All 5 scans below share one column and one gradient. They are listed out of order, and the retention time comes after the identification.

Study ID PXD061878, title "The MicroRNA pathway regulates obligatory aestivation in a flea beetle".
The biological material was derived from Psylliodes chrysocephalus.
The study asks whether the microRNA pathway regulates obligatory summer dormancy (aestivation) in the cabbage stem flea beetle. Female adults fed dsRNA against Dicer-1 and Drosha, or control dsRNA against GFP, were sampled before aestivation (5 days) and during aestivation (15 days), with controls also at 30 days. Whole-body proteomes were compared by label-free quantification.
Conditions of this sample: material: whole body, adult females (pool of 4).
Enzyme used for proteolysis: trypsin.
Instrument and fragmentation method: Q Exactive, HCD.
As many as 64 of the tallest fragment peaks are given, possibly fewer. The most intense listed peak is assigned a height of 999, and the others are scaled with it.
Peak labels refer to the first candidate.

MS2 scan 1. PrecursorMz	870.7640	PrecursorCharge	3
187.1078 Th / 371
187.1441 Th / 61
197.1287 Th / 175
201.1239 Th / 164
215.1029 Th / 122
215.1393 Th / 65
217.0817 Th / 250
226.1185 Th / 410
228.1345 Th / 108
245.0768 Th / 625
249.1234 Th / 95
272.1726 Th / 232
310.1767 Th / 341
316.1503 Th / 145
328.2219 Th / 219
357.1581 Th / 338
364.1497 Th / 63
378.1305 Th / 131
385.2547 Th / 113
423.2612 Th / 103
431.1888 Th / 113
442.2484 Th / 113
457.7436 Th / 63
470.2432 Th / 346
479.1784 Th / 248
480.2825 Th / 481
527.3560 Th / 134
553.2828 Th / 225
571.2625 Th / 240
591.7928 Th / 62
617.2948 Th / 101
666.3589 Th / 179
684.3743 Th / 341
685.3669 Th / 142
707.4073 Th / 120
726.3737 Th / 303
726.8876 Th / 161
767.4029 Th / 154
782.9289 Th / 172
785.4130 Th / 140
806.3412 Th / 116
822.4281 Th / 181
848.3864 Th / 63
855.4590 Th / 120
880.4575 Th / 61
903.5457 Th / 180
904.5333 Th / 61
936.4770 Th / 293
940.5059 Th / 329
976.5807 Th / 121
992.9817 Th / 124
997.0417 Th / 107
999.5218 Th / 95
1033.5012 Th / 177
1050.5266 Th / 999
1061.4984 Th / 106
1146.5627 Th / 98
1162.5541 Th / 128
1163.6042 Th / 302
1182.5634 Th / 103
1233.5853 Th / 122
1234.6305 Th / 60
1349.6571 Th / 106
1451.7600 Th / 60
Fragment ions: 310.1767: y2 | 423.2612: y3 | 480.2825: y4 | 707.4073: y6 | 822.4281: y7 | 936.4770: y8 | 1050.5266: y9 | 1163.6042: y10 | 1234.6305: y11 | 1349.6571: y12 | 215.1029: b2 | 571.2625: b5 | 999.5218: b9 | 1033.5012: y9-17 | 1146.5627: y10-17 | 848.3864: y15-17^2 | 880.4575: b8-18 | 187.1078: a2 | 328.2219: ITI internal | 357.1581: PQM internal | 364.1497: TFD internal | 378.1305: FDD internal | 470.2432: PQMI internal | 479.1784: TFDD internal | 684.3743: PQMITI internal
Leading candidate: DVPQMITITFDDAINNN[Deamidated]NIGLYK [0.90]; else DVPQMITITFDDAINN[Deamidated]NNIGLYK [0.05]
RT (min): 87.2

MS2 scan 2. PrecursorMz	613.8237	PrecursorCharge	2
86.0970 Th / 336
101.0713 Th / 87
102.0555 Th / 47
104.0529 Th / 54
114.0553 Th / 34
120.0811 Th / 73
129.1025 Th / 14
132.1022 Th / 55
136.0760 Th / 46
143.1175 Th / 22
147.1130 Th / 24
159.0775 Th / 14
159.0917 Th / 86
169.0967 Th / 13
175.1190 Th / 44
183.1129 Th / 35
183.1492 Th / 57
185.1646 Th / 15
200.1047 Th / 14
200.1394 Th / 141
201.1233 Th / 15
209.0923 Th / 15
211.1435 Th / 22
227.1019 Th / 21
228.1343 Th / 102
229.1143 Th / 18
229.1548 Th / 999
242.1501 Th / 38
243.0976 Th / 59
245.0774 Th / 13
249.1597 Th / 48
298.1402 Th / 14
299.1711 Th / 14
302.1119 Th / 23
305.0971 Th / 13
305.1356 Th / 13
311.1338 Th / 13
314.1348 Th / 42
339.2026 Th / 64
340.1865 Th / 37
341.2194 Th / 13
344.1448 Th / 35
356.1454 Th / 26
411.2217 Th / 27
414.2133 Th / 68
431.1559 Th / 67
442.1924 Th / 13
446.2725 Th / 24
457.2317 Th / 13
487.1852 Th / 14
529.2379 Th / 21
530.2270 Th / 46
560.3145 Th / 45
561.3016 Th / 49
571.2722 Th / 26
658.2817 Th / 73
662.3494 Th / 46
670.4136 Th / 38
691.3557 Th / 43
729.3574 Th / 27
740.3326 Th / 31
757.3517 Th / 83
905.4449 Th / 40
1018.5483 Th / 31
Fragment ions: 132.1022: y1 | 229.1548: y2 | 228.1343: b2 | 414.2133: b3 | 529.2379: b4 | 658.2817: b5 | 757.3517: b6 | 211.1435: y2-18 | 339.2026: y3-18 | 340.1865: y3-17 | 200.1394: a2 | 729.3574: a6 | 242.1501: IQ internal | 245.0774: DE internal | 302.1119: WD internal | 341.2194: VIQ internal | 344.1448: DEV internal | 431.1559: WDE internal | 457.2317: DEVI internal | 530.2270: WDEV internal | 86.0970: imm L/I | 101.0713: imm Q | 102.0555: imm E | 159.0917: imm W
Leading candidate: NLWDEVIQPL [0.99]
RT (min): 86.7

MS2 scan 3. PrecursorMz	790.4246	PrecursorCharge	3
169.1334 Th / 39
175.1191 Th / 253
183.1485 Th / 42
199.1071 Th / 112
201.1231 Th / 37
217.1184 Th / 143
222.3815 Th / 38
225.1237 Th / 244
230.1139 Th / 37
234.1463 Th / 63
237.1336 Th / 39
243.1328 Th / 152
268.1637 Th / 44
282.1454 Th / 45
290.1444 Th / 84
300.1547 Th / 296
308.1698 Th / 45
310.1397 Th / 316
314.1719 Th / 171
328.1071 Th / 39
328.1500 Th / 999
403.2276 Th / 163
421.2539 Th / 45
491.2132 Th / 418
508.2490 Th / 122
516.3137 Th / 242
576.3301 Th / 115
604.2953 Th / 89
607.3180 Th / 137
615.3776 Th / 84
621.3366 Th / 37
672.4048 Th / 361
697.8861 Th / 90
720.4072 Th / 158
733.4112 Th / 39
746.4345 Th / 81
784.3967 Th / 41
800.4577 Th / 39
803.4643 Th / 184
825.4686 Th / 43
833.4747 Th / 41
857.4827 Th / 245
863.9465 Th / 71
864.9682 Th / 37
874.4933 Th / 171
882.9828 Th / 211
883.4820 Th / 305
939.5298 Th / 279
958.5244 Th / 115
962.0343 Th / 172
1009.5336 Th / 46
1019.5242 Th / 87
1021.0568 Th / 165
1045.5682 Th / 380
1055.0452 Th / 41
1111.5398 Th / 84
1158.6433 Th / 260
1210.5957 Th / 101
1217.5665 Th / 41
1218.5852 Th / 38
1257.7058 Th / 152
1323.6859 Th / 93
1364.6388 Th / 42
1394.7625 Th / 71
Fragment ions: 175.1191: y1 | 290.1444: y2 | 403.2276: y3 | 516.3137: y4 | 615.3776: y5 | 672.4048: y6 | 800.4577: y7 | 857.4827: y8 | 958.5244: y9 | 1045.5682: y10 | 1158.6433: y11 | 1257.7058: y12 | 1394.7625: y13 | 697.8861: y13^2 | 733.4112: y14^2 | 825.4686: y16^2 | 882.9828: y17^2 | 939.5298: y18^2 | 1021.0568: y19^2 | 201.1231: b2 | 300.1547: IDA internal | 308.1698: AHV internal | 421.2539: LAHV internal | 883.4820: y17^2+i
Leading candidate: LSQYIDALAHVLSTGQGVILDR [0.90]
RT (min): 94.8

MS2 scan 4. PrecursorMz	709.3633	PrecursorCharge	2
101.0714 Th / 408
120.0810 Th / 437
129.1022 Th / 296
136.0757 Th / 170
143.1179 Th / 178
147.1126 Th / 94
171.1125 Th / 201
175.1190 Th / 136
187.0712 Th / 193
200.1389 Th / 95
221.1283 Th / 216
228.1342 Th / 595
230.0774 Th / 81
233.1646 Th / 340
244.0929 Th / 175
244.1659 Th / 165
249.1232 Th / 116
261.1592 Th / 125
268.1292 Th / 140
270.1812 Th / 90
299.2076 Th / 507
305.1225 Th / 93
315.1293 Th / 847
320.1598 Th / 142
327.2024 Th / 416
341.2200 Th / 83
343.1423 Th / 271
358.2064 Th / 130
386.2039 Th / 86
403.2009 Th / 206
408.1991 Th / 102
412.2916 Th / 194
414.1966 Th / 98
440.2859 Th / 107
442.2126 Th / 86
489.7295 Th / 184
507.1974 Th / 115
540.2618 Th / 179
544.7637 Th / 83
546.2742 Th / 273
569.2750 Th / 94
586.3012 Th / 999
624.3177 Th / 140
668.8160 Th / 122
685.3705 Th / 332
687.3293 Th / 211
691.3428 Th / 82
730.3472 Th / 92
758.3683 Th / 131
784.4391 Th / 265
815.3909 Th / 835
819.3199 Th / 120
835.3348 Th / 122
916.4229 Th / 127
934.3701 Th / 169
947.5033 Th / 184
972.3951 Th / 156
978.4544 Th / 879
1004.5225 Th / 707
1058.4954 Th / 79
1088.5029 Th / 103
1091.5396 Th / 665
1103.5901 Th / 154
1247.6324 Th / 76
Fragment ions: 175.1190: y1 | 403.2009: y3 | 540.2618: y4 | 687.3293: y5 | 758.3683: y6 | 815.3909: y7 | 408.1991: y7^2 | 978.4544: y8 | 489.7295: y8^2 | 1091.5396: y9 | 546.2742: y9^2 | 1247.6324: y11 | 624.3177: y11^2 | 171.1125: b2 | 228.1342: b3 | 327.2024: b4 | 440.2859: b5 | 143.1179: a2 | 200.1389: a3 | 299.2076: a4 | 412.2916: a5 | 270.1812: LGV internal | 120.0810: imm F | 136.0757: imm Y
Leading candidate: GLGVLYGAFHNNR [0.90]
RT (min): 36.5

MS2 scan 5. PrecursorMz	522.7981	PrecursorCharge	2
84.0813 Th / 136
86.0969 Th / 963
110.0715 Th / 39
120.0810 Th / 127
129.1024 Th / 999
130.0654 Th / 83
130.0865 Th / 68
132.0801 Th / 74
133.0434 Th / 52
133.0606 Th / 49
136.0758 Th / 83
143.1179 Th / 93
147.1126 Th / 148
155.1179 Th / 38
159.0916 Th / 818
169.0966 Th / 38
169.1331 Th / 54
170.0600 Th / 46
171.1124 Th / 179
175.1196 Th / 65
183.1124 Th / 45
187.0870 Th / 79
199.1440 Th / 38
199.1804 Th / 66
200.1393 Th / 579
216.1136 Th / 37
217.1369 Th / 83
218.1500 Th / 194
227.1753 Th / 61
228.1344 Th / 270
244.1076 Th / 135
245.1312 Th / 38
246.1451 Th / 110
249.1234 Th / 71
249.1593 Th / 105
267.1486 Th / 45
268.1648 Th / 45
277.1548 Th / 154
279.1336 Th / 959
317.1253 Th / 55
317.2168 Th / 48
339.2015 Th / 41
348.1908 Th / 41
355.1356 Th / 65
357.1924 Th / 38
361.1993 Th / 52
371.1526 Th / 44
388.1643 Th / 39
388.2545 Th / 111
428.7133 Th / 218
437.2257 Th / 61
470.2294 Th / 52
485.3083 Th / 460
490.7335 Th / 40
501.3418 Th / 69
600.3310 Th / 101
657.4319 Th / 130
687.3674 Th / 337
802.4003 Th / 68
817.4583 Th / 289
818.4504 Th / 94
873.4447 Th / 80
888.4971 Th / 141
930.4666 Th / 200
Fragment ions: 147.1126: y1 | 218.1500: y2 | 388.2545: y4 | 501.3418: y5 | 657.4319: y7 | 817.4583: y8 | 888.4971: y9 | 228.1344: b2 | 388.1643: b3 | 130.0865: y1-17 | 129.1024: a1 | 200.1393: a2 | 317.1253: C[Carbamidomethyl]GV internal | 84.0813: imm K-17 | 86.0969: imm L/I | 133.0434: imm C(cam)
Leading candidate: [Carbamidomethyl]-VAC[Carbamidomethyl]GVIGLAK [0.90]
RT (min): 32.4